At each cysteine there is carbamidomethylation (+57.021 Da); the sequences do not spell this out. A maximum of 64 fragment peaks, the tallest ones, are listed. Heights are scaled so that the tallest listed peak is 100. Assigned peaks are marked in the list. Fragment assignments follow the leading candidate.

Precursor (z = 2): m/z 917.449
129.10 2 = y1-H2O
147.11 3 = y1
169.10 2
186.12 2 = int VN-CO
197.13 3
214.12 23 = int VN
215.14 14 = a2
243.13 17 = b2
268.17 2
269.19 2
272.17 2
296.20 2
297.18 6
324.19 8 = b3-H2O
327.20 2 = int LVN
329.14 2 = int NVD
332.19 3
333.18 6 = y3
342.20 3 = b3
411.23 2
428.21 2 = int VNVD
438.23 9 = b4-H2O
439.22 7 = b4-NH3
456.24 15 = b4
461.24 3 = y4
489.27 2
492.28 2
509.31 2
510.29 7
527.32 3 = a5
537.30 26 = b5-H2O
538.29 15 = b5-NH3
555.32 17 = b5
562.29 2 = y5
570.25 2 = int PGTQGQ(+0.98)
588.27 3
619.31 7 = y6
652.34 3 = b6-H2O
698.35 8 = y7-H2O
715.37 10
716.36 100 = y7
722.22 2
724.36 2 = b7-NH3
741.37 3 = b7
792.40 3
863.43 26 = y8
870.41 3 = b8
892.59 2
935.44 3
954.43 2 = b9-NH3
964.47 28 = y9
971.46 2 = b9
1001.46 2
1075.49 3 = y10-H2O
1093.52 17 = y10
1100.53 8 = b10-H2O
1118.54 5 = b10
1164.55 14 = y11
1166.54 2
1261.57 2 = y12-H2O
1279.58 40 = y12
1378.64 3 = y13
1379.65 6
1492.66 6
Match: ELVNVDAETFPGTQGQ(+0.98)K
Estimated confidence: 0.70
Lower-ranked matches: ELVNVDAETFPGTQ(+0.98)GQK, probability 0.30
Taxon: Homo sapiens
Precursor neutral mass: 1832.883 Da

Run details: The sample was obtained from Homo sapiens. Digest: trypsin. Fragmentation: HCD.